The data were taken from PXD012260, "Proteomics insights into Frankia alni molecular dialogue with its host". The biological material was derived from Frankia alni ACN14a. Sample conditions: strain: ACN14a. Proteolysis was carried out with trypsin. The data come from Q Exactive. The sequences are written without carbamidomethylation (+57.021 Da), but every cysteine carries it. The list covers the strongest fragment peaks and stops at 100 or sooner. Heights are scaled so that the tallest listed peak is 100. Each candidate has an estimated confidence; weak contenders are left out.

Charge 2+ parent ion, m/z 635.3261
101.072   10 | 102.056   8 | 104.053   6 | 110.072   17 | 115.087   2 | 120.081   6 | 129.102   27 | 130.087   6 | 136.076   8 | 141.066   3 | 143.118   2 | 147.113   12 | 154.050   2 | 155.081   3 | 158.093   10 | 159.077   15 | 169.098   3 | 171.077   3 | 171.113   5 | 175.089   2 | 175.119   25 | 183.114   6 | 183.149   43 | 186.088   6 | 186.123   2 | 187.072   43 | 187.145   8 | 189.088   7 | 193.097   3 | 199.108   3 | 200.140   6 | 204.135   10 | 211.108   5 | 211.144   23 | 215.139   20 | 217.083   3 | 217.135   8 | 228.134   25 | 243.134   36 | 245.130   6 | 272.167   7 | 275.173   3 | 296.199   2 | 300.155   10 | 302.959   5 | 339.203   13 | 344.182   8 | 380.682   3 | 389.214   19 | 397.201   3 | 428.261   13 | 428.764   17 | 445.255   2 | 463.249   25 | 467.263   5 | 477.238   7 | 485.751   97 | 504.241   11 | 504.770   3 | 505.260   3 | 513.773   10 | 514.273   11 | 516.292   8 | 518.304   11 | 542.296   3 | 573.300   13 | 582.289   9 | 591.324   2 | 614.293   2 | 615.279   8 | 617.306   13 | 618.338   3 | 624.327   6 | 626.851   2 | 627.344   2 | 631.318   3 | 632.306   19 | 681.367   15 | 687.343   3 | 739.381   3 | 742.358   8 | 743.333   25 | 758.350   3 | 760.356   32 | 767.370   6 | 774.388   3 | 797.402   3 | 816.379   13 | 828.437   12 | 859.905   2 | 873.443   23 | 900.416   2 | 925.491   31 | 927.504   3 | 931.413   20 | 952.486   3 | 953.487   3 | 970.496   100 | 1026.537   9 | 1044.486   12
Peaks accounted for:
- 147.11: y(1) +K
- 204.14: y(2) +G
- 275.17: y(3) +A
- 389.21: y(5) +GG
- 504.24: y(6) +D
- 632.31: y(7) +Q
- 760.36: y(8) +Q
- 380.68: y(8)²⁺
- 873.44: y(9) +L
- 970.50: y(10) +P
- 485.75: y(10)²⁺
- 542.30: y(11)²⁺ +I
- 187.07: b(2) +DA
- 300.16: b(3) +I
- 129.10: y(1)-H2O
- 130.09: y(1)-NH3
- 186.12: y(2)-H2O
- 614.29: y(7)-H2O
- 615.28: y(7)-NH3
- 742.36: y(8)-H2O
- 743.33: y(8)-NH3
- 952.49: y(10)-H2O
- 477.24: y(10)-NH3²⁺
- 159.08: a(2)
- 183.15: IP-CO internal
- 186.09: GGA internal
- 211.14: IP internal
- 339.20: PLQ internal
- 467.26: PLQQ internal
- 582.29: PLQQD internal
- 101.07: Imm-Q
Proposed peptide: DAIPLQQDGGAGK
Match probability: 0.99
Modifications: none | Intensity explained: 52% | Backbone bonds with an ion: 10 of 12 | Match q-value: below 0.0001 | Protein: Membrane transport protein (Cation efflux) (FRAAL3261, Q0RKQ0) | Residues: 20-32 | Taxon: Frankia alni | Order not fixed by the main ion series: D1-A2
Another precursor seems to contribute: LNIDENPETAR, charge 2, m/z 636.31; its peaks: y(1) 175.12, b(2) 228.13, y(5) 573.30, y(6) 687.34, y(7) 816.38, y(8) 931.41